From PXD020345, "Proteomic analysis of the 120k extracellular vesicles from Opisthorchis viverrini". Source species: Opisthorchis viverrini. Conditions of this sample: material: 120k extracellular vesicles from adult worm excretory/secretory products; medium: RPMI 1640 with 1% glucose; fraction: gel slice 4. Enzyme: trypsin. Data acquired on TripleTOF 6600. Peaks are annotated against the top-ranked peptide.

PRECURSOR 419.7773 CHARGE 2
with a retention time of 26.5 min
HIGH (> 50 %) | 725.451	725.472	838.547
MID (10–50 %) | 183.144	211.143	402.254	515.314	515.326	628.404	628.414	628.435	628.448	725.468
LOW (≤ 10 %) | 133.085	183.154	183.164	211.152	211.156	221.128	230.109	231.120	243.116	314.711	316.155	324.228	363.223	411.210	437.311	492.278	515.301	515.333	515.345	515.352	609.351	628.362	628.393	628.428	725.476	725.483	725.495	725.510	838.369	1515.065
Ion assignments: 211.14 = b2+; 314.71 = y5++; 324.23 = b3+; 402.25 = y3+; 437.31 = b4+; 515.33 = y4+; 628.41 = y5+; 725.47 = y6+; 838.55 = p+
Best hit: LPLLQVR, probability 85%; or other, probability 15%
Modified residues: none
Intensity explained: 35%
Cleavages seen: 4 of 6
Neutral mass: 837.540 Da